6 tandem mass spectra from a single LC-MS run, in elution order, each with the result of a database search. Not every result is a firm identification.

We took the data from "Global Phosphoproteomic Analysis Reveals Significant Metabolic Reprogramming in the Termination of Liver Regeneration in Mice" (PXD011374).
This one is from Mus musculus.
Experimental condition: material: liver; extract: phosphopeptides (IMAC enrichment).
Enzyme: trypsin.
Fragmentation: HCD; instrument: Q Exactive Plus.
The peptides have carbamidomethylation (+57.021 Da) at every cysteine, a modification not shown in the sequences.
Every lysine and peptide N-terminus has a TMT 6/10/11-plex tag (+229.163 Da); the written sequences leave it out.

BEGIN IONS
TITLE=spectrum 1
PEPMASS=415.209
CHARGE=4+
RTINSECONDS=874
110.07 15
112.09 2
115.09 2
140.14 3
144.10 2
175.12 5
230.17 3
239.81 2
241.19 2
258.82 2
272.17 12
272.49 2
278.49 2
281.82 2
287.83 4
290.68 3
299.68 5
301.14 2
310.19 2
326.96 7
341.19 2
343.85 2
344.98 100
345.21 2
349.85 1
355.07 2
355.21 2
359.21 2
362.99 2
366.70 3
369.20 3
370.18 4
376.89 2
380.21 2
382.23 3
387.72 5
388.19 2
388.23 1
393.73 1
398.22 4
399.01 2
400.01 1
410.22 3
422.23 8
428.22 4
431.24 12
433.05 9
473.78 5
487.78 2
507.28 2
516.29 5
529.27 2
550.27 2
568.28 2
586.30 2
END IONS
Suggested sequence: RGHHGSLGTSS(+79.97)PR
Match probability: 95%
Could also be: -
Elemental formula: C62[13C]4H110N24[15N]O23P; Protein's organism: Mus musculus
Peaks accounted for: [(175.12, "y1"), (272.17, "y2"), (290.68, "b3^2"), (359.21, "b4^2"), (239.81, "b4^3"), (387.72, "b5^2"), (258.82, "b5^3"), (431.24, "b6^2"), (287.83, "b6^3"), (487.78, "b7^2"), (516.29, "b8^2"), (341.19, "y3-H3PO4"), (428.22, "y4-H3PO4"), (529.27, "y5-H3PO4"), (586.30, "y6-H3PO4"), (422.23, "b6-H2O^2"), (507.28, "b8-H2O^2"), (110.07, "immonium H"), (112.09, "immonium R-NH3"), (230.17, "whole tag")]

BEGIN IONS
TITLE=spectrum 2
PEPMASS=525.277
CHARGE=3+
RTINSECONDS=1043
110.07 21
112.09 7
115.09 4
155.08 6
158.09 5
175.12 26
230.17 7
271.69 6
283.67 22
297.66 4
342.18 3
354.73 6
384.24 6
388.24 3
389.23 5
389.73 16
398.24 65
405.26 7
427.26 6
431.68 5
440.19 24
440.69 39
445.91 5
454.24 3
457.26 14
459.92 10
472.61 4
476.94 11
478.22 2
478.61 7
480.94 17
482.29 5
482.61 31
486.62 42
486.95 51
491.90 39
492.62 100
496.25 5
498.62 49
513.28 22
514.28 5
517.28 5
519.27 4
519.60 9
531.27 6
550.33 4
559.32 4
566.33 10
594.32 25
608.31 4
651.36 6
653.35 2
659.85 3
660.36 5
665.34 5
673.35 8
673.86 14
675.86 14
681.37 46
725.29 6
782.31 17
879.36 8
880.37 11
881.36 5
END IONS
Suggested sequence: RRPSS(+79.97)PAPGPSR
Match probability: 75%
Could also be: RRPS(+79.97)SPAPGPSR (confidence 15%)
Positional isomers that this scan does not fully resolve.
Protein's organism: Mus musculus
Peaks accounted for under the best match: [(175.12, "y1"), (513.28, "y5"), (681.37, "y7"), (271.69, "b2^2"), (531.27, "b7^2"), (608.31, "b9^2"), (158.09, "y1-NH3"), (342.18, "y3-NH3"), (496.25, "y5-NH3"), (354.73, "b4-H2O^2"), (398.24, "b5-H3PO4^2"), (482.29, "b7-H3PO4^2"), (559.32, "b9-H3PO4^2"), (492.62, "precursor-H3PO4^3"), (519.27, "precursor-H2O^3"), (519.60, "precursor-NH3^3"), (112.09, "immonium R-NH3"), (230.17, "whole tag")]

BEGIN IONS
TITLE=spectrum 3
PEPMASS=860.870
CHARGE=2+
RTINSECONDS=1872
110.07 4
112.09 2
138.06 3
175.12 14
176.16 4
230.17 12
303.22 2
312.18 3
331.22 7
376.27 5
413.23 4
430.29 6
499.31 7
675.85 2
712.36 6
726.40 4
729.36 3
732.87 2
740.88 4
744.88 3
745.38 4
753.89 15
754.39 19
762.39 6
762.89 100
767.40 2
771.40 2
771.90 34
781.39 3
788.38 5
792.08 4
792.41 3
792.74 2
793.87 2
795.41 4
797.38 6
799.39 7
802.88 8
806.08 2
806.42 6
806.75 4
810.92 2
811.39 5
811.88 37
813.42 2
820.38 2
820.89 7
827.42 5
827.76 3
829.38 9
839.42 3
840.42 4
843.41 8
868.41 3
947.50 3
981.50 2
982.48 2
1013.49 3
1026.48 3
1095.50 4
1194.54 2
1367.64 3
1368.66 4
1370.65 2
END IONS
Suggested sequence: TVS(+79.97)SAS(+79.97)SPAMTHR
Match probability: 70%
Could also be: TVS(+79.97)S(+79.97)ASSPAMTHR (confidence 20%); TVS(+79.97)SASS(+79.97)PAMTHR (confidence 5%)
Positional isomers that this scan does not fully resolve.
Protein's organism: Mus musculus
Peaks accounted for under the best match: [(175.12, "y1"), (312.18, "y2"), (413.23, "y3"), (712.36, "y6"), (799.39, "y7"), (331.22, "b1"), (430.29, "b2"), (868.41, "y8-H3PO4"), (1026.48, "y10-H3PO4"), (499.31, "b3-H3PO4"), (303.22, "a1"), (811.88, "precursor-H3PO4^2"), (110.07, "immonium H"), (112.09, "immonium R-NH3"), (230.17, "whole tag")]

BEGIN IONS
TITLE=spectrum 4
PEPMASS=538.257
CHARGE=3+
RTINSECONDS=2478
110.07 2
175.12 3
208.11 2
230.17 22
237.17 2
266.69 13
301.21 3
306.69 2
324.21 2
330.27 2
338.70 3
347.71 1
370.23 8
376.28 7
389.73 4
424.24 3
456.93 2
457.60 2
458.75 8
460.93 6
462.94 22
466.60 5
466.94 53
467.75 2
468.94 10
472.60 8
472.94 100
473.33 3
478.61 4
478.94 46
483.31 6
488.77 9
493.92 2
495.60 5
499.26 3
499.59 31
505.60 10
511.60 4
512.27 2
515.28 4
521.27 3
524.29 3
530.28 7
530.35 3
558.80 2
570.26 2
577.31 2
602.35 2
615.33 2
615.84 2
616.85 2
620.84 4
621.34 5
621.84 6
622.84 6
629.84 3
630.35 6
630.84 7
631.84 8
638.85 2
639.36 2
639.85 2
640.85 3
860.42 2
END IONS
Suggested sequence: AS(+79.97)LSS(+79.97)MDRK
Match probability: 85%
Could also be: AS(+79.97)LS(+79.97)SMDRK (confidence 5%)
Positional isomers that this scan does not fully resolve.
Elemental formula: C55[13C]8H113N15[15N]2O25P2S; Protein's organism: Mus musculus
Peaks accounted for under the best match: [(376.28, "y1"), (266.69, "y2^2"), (324.21, "y3^2"), (389.73, "y4^2"), (301.21, "b1"), (424.24, "y5-H3PO4^2"), (467.75, "y6-H3PO4^2"), (524.29, "y7-H3PO4^2"), (370.23, "b2-H3PO4"), (483.31, "b3-H3PO4"), (570.26, "b8-H3PO4^2"), (505.60, "precursor-H3PO4^3"), (230.17, "whole tag")]

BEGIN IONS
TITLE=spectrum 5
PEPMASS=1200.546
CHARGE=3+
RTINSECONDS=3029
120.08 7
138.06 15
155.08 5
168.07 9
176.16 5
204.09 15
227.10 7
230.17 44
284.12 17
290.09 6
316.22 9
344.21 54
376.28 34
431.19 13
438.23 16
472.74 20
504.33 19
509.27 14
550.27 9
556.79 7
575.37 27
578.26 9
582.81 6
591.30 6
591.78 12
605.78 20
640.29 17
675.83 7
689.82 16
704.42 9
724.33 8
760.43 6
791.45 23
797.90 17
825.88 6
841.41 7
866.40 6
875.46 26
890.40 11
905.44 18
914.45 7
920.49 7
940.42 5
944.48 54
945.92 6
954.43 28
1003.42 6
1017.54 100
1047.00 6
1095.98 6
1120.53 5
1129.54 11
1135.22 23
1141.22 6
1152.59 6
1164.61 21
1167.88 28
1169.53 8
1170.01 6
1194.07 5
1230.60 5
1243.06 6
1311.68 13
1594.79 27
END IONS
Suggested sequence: NPYRDS(+79.97)PAS(+79.97)VSGQEQPGEFFPESEAQK
Match probability: 99%
Could also be: -
Elemental formula: C145[13C]8H231N37[15N]2O57P2; Protein's organism: Mus musculus
Peaks accounted for: [(376.28, "y1"), (504.33, "y2"), (575.37, "y3"), (704.42, "y4"), (791.45, "y5"), (920.49, "y6"), (1017.54, "y7"), (509.27, "y7^2"), (1164.61, "y8"), (582.81, "y8^2"), (1311.68, "y9"), (1594.79, "y12"), (797.90, "y12^2"), (344.21, "b1"), (760.43, "b4"), (875.46, "b5"), (438.23, "b5^2"), (605.78, "b8^2"), (1003.42, "b15^2"), (1230.60, "y21-H3PO4^2"), (944.48, "b6-H3PO4"), (472.74, "b6-H3PO4^2"), (556.79, "b8-H3PO4^2"), (640.29, "b9-H3PO4^2"), (689.82, "b10-H3PO4^2"), (825.88, "b13-H3PO4^2"), (890.40, "b14-H3PO4^2"), (954.43, "b15-H3PO4^2"), (1095.98, "b18-H3PO4^2"), (1169.53, "b19-H3PO4^2"), (1243.06, "b20-H3PO4^2"), (316.22, "a1"), (1167.88, "precursor-H3PO4^3"), (155.08, "internal PG"), (227.10, "internal PE"), (284.12, "internal PGE"), (431.19, "internal PGEF"), (578.26, "internal PGEFF"), (120.08, "immonium F"), (230.17, "whole tag")]

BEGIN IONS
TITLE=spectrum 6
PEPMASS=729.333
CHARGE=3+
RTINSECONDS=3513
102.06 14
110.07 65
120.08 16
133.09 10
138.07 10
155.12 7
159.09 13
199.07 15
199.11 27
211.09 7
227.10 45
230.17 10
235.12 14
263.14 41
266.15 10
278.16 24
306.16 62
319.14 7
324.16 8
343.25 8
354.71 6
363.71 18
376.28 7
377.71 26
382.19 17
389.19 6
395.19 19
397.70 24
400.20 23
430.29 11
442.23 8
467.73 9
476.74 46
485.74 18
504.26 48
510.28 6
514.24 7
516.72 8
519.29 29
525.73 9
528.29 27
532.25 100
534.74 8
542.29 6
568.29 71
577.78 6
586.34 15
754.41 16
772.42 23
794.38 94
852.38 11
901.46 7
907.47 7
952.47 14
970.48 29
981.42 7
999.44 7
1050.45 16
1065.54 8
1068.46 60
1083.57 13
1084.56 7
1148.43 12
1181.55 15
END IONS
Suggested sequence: LSS(+79.97)SWES(+79.97)LLPEPAHPF
Match probability: 75%
Could also be: LSSS(+79.97)WES(+79.97)LLPEPAHPF (confidence 20%)
Positional isomers that this scan does not fully resolve.
Protein's organism: Mus musculus
Peaks accounted for under the best match: [(263.14, "y2"), (400.20, "y3"), (568.29, "y5"), (794.38, "y7"), (397.70, "y7^2"), (907.47, "y8"), (343.25, "b1"), (430.29, "b2"), (999.44, "b6"), (382.19, "y3-H2O"), (586.34, "b4-H3PO4"), (772.42, "b5-H3PO4"), (852.38, "b5-H2O"), (901.46, "b6-H3PO4"), (981.42, "b6-H2O"), (1068.46, "b7-H3PO4"), (1148.43, "b7-H2O"), (1181.55, "b8-H3PO4"), (306.16, "internal PAH"), (395.19, "internal PEPA"), (532.25, "internal PEPAH"), (102.06, "immonium E"), (110.07, "immonium H"), (120.08, "immonium F"), (159.09, "immonium W"), (230.17, "whole tag")]